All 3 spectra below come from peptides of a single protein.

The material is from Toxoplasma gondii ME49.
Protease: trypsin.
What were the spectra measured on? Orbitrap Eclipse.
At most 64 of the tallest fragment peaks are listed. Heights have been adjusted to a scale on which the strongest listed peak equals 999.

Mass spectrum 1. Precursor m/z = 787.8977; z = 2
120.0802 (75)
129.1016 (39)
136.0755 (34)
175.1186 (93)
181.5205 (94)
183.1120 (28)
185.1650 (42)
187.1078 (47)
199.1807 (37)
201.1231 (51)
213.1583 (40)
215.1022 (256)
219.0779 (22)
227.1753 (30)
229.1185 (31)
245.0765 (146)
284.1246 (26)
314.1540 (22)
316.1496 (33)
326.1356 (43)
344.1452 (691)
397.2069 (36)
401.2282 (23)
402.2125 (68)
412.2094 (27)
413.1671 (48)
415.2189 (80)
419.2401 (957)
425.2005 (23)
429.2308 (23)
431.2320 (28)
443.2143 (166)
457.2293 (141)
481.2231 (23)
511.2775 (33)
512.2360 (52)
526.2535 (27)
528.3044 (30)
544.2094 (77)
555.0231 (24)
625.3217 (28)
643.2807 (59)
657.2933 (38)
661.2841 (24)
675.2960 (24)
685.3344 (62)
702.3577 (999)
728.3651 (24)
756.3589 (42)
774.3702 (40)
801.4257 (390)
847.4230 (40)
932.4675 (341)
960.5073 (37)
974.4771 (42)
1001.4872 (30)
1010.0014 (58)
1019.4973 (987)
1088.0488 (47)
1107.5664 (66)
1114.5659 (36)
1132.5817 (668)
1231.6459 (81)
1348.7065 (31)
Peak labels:
y(1)+	175.1186
y(3)+	419.2401
y(6)+	702.3577
y(7)+	801.4257
y(8)+	932.4675
y(9)+	1019.4973
y(10)+	1132.5817
y(11)+	1231.6459
b(2)+	215.1022
b(3)+	344.1452
b(4)+	443.2143
b(7)+	774.3702
y(3)-H2O+	401.2282
y(3)-NH3+	402.2125
y(6)-NH3+	685.3344
y(9)-H2O+	1001.4872
y(10)-H2O+	1114.5659
b(3)-H2O+	326.1356
b(4)-H2O+	425.2005
b(6)-H2O+	625.3217
b(7)-H2O+	756.3589
a(2)+	187.1078
a(3)+	316.1496
a(4)+	415.2189
internal-LS-H2O	183.1120
internal-VL-CO	185.1650
internal-LS	201.1231
internal-VL	213.1583
internal-SM	219.0779
internal-EV	229.1185
internal-DE	245.0765
internal-PAD	284.1246
internal-EVLS	429.2308
internal-VLSM	431.2320
internal-DEVL	457.2293
Imm-F	120.0802
Candidate sequences: {"VDEVLSMVPADPFR": "99%"}

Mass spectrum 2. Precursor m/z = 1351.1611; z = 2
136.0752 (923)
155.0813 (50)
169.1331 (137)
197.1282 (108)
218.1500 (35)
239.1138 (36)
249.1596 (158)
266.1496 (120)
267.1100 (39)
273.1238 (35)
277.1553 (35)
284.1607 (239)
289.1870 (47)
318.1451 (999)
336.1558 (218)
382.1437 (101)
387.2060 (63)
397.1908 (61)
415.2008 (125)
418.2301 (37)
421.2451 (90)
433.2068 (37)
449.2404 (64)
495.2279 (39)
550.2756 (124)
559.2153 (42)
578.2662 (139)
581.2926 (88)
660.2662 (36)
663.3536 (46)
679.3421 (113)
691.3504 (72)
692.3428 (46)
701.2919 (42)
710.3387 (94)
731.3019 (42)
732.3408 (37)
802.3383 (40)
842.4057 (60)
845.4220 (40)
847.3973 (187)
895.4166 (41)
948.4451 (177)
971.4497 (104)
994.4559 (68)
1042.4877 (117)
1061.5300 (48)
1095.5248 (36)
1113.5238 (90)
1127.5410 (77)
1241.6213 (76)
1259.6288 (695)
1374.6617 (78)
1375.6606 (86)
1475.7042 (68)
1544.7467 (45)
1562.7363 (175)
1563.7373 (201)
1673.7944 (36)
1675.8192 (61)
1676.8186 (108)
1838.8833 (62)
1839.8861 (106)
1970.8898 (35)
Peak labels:
y(2)+	218.1500
y(3)+	289.1870
y(4)+	418.2301
y(5)+	581.2926
y(6)+	710.3387
y(7)+	847.3973
y(8)+	948.4451
y(9)+	1061.5300
y(11)+	1259.6288
y(12)+	1374.6617
y(13)+	1475.7042
y(14)+	1562.7363
y(15)+	1675.8192
y(16)+	1838.8833
b(3)+	336.1558
b(4)+	449.2404
y(11)-H2O+	1241.6213
b(2)-H2O+	155.0813
b(3)-H2O+	318.1451
b(8)-H2O+	845.4220
a(4)+	421.2451
internal-PV-CO	169.1331
internal-PV	197.1282
internal-TH	239.1138
internal-YI-CO	249.1596
internal-PVS-H2O	266.1496
internal-HE	267.1100
internal-YI	277.1553
internal-PVS	284.1607
internal-SMY	382.1437
internal-PVSM	415.2008
internal-SMYL	495.2279
internal-HEYE	559.2153
internal-PVSMY	578.2662
internal-PTLTHE	679.3421
internal-PVSMYL	691.3504
Imm-Y	136.0752
y(12)+ M+1	1375.6606
y(14)+ M+1	1563.7373
y(15)+ M+1	1676.8186
y(16)+ M+1	1839.8861
Candidate sequences: {"ATYIPVSMYLSTDPTLTHEYEAAK": "99%"}

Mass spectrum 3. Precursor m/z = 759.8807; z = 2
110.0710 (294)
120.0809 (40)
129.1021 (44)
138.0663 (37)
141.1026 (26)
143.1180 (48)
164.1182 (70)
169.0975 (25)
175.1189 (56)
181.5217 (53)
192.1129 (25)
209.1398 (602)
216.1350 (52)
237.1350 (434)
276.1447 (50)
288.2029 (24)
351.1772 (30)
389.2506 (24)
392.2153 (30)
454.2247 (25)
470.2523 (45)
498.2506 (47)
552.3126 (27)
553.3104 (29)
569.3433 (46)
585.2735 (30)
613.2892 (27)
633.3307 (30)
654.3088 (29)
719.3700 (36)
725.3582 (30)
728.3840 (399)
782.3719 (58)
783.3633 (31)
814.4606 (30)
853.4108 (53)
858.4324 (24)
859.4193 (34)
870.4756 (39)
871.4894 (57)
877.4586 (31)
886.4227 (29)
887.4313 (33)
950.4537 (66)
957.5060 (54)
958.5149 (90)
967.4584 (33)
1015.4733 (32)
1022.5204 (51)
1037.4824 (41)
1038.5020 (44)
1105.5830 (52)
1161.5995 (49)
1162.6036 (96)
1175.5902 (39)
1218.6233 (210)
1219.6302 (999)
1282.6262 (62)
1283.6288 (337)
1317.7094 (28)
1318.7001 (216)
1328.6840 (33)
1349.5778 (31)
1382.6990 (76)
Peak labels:
y(1)+	175.1189
y(2)+	288.2029
y(3)+	389.2506
y(7)+	877.4586
y(12)+	1282.6262
b(2)+	237.1350
b(4)+	351.1772
b(5)+	498.2506
b(6)+	585.2735
b(9)+	886.4227
y(5)-CH4SO+	569.3433
y(11)-CH4SO+	1161.5995
y(12)-CH4SO+	1218.6233
b(3)-H2O+	276.1447
a(2)+	209.1398
a(5)+	470.2523
Imm-H	110.0710
Imm-F	120.0809
Candidate sequences: {"HVGGFSGPFPM(ox)TLR": "99%"}
Probable co-eluting peptide: SKNPEIVNTASVSPAGAFDASSK [z=3] - b(2)+ 216.1350, y(4)+ 392.2153, y(6)+ 654.3088, y(8)+ 782.3719, y(9)+ 853.4108, y(10)+ 950.4537

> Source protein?
Dense granule protein GRA12 (GRA12, S8GHD8).

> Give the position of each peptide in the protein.
HVGGFSGPFPMTLR (44-57), VDEVLSMVPADPFR (252-265), ATYIPVSMYLSTDPTLTHEYEAAK (359-382).

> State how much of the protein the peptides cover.
52 of 436 residues (12%).